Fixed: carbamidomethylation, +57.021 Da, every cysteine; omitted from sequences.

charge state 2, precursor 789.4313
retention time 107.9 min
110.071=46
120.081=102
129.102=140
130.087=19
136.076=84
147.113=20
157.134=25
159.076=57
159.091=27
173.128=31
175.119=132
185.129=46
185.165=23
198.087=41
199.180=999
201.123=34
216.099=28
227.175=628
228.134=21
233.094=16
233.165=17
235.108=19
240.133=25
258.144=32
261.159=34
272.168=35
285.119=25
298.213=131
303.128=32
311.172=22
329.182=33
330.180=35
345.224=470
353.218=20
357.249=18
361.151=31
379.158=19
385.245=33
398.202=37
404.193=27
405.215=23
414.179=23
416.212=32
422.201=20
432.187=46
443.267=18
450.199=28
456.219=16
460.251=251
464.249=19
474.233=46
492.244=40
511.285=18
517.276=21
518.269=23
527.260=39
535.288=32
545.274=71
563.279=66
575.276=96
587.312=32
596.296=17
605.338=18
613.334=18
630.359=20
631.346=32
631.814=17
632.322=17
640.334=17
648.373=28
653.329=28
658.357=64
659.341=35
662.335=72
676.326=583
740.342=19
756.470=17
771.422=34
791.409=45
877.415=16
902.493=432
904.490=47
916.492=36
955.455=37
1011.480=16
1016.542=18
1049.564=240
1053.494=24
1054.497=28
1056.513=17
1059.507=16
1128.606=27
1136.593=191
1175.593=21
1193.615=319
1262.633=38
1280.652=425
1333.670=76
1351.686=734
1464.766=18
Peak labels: 175.119 y1 | 345.224 y3 | 460.251 y4 | 575.276 y5 | 676.326 y6 | 902.493 y8 | 1049.564 y9 | 1136.593 y10 | 1193.615 y11 | 1280.652 y12 | 1351.686 y13 | 1464.766 y14 | 227.175 b2 | 298.213 b3 | 385.245 b4 | 1262.633 y12-H2O | 1333.670 y13-H2O | 511.285 b6-H2O | 658.357 b7-H2O | 199.180 a2 | 357.249 a4 | 157.134 int(IA-CO) | 159.076 int(AS) | 185.129 int(IA) | 198.087 int(ASG-H2O) | 216.099 int(ASG) | 233.165 int(FL-CO) | 235.108 int(SF) | 261.159 int(FL) | 303.128 int(ASGS) | 329.182 int(IASG) | 405.215 int(GSFL) | 120.081 imm. F
Peptide call: LIASGSFLITDDGIR
Estimated confidence: confident
Close rivals: none
Modified residues: none
Elemental formula: C70H116N18O23
Monoisotopic mass: 1576.8461 Da
Source protein: RNA-binding protein (BATR1942_03150, A0ABM5LUR0)
Protein's organism: Bacillus atrophaeus
Measured neutral mass: 1576.848 Da
Order not shown by the fragments: G13-I14

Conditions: The sample material stems from Bacillus atrophaeus ATCC 9372. The sample: strain: ATCC 9372; material: spores; extract: SDS-PAGE single band, trypsin digest. Enzymatic digestion was performed using trypsin. MS/MS acquired on Q Exactive HF.